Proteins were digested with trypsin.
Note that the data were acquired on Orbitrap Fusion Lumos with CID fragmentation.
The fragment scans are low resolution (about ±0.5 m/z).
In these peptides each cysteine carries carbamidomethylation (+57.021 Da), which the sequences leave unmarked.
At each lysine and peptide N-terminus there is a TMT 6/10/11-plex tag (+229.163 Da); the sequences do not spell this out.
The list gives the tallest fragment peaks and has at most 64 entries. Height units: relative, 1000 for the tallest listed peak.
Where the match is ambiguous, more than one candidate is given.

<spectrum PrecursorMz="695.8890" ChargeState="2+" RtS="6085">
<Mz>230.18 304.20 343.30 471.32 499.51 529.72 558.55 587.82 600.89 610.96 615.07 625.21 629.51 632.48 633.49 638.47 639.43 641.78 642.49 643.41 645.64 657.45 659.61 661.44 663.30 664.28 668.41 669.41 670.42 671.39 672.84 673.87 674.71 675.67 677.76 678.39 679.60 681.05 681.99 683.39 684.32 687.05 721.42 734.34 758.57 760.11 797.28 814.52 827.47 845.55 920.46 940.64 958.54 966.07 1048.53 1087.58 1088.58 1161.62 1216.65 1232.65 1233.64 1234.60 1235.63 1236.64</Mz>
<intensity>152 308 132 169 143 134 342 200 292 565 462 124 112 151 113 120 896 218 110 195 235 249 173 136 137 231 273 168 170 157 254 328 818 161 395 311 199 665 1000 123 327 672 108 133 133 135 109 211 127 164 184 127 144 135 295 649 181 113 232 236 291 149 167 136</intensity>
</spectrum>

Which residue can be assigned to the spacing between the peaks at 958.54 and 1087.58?
The separation is 129.04, consistent with glutamate (E) at residue mass 129.04.

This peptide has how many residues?
Residue count: 10.

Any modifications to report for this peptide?
No, none.

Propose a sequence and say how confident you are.
LQSVTSIEER
Confidence: near certain, 99%
Close rivals: none close

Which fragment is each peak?
* 304.20 = y2
* 343.30 = b1
* 471.32 = b2
* 558.55 = b3
* 629.51 = a4
* 639.43 = b4-H2O
* 657.45 = b4
* 687.05 = precursor-H2O 2+
* 734.34 = y6
* 758.57 = b5
* 827.47 = b6-H2O
* 845.55 = b6
* 920.46 = y8
* 940.64 = b7-H2O
* 958.54 = b7
* 1048.53 = y9
* 1087.58 = b8
* 1088.58 = b8 M+1
* 1216.65 = b9

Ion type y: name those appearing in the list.
y2, y6, y8 and y9.

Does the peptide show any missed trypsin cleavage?
No missed sites.

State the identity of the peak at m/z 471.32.
The peak at m/z 471.32 comes from b2, that is, the first 2 residues (LQ), charge 1+.

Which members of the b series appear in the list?
b1, b2, b3, b4, b5, b6, b7, b8 and b9.